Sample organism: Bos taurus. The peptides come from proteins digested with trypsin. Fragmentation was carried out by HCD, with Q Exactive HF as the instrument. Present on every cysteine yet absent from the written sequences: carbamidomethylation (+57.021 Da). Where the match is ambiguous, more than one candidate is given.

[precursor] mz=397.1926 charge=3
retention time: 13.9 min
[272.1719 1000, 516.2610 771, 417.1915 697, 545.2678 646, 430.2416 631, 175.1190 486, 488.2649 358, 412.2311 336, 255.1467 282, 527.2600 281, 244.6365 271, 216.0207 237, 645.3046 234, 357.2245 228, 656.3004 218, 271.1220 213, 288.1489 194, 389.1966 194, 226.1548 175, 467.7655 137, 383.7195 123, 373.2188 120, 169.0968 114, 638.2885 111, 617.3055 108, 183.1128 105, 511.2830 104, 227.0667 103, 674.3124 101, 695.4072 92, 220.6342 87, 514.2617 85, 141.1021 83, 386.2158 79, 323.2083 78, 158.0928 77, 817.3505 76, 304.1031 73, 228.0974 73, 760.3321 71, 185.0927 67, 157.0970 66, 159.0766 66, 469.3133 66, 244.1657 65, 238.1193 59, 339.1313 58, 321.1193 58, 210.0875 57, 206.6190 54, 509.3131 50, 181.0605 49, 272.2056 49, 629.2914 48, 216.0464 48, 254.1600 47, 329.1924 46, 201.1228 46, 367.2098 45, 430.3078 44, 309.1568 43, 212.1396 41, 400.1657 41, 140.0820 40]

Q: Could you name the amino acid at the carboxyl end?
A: It is arginine (R).

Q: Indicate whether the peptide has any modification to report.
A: No, none.

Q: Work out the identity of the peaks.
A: 158.09 y1-NH3; 159.08 internal GT; 175.12 y1; 206.62 y4-H2O^2; 254.16 y2-H2O; 255.15 y2-NH3; 271.12 b2-NH3; 272.17 y2; 288.15 b2; 373.22 y3; 389.20 a3; 400.17 b3-NH3; 412.23 y4-H2O; 417.19 b3; 430.24 y4; 488.26 a4; 514.26 internal REVE; 516.26 b4; 527.26 y5-H2O; 545.27 y5; 617.31 a5; 645.30 b5; 656.30 y6-H2O; 674.31 y6; 760.33 b6; 817.35 b7

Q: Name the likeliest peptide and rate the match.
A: MREVEDGTPR (very high, 99%)

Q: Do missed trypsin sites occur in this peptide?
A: Missed cleavages: 1; C-terminal to R2.

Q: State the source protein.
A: Somatotropin (B0FPG4), residues 150 to 159; it is shared, with other genes numbering 3.